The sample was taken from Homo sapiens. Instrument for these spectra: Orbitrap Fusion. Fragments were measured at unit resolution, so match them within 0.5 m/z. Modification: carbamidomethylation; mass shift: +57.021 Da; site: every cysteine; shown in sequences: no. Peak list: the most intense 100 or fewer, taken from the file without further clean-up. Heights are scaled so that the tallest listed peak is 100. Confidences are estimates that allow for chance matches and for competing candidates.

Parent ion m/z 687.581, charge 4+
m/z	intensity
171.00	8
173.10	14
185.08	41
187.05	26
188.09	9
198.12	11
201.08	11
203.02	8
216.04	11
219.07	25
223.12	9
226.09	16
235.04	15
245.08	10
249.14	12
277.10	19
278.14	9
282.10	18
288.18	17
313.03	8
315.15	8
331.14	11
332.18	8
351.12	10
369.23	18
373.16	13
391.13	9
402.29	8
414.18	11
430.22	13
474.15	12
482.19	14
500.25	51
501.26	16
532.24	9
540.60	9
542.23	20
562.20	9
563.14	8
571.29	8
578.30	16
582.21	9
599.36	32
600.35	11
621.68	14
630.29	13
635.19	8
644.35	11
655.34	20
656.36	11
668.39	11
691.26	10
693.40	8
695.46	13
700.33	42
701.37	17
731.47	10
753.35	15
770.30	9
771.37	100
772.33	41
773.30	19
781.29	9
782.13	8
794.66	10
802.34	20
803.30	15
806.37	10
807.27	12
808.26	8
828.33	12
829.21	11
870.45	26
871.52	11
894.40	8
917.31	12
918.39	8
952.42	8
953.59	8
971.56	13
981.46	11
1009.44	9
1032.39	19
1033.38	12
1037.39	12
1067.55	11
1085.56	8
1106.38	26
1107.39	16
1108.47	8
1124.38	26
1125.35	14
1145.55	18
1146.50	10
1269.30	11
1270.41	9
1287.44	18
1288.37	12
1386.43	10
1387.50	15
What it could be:
  YNYHLDSSGSYVFENTVATVMALR[Label:13C(6)15N(4)] | 0.99
Explained intensity: 41%
Cleavages seen: 13 of 23
Organism: Homo sapiens
Precursor neutral mass: 2746.295 Da
Stretches of unproven order: Y1-L5, S7-G9, V12-E14, N15-T16, A22-L23
What each peak is: [(185.08, "y1"), (369.23, "y3"), (500.25, "y4"), (599.36, "y5"), (700.33, "y6"), (771.37, "y7"), (870.45, "y8"), (1085.56, "y10"), (691.26, "b5"), (806.37, "b6"), (1037.39, "b9"), (1124.38, "b10"), (1287.44, "b11"), (644.35, "b11²⁺"), (482.19, "y4-H2O"), (753.35, "y7-H2O"), (1067.55, "y10-H2O"), (1106.38, "b10-H2O"), (635.19, "b11-H2O²⁺"), (971.56, "y9 or y18²⁺"), (501.26, "y4 13C"), (600.35, "y5 13C"), (701.37, "y6 13C"), (772.33, "y7 13C"), (871.52, "y8 13C"), (1125.35, "b10 13C"), (1288.37, "b11 13C")]